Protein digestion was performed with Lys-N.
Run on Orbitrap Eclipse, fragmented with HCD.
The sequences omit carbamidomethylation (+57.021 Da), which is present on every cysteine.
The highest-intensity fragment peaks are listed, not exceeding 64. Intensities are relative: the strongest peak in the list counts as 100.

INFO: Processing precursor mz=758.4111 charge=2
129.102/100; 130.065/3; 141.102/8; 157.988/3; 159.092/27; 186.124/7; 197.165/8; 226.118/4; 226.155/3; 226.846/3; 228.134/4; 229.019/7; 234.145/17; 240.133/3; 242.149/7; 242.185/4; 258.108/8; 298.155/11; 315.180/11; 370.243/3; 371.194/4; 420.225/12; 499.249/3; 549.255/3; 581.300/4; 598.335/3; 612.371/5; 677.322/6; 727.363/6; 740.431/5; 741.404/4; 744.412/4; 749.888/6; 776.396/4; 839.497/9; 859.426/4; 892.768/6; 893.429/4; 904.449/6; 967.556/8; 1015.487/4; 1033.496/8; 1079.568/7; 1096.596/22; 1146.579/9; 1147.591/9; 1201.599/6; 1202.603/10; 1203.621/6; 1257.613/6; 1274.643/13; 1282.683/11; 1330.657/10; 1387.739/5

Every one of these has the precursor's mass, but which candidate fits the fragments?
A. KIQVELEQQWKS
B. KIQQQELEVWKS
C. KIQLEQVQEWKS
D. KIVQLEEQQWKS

KIQLEQVQEWKS, candidate C. Count the b and y ions that match: 9 for A, 9 for B, 17 for C and 7 for D.

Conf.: 99%
Fragment matches: 234.15 -> y2, 420.23 -> y3, 677.32 -> y5, 776.40 -> y6, 904.45 -> y7, 1033.50 -> y8, 1146.58 -> y9, 1274.64 -> y10, 1387.74 -> y11, 242.19 -> b2, 370.24 -> b3, 612.37 -> b5, 740.43 -> b6, 839.50 -> b7, 967.56 -> b8, 1096.60 -> b9, 1282.68 -> b10, 1015.49 -> y8-H2O, 1257.61 -> y10-NH3, 1079.57 -> b9-NH3, 749.89 -> p-NH3++, 228.13 -> int QV, 242.15 -> int IQ, 258.11 -> int EQ, 315.18 -> int WK, 371.19 -> int QLE, 499.25 -> int QLEQ, 159.09 -> W immonium, 1147.59 -> y9 isotope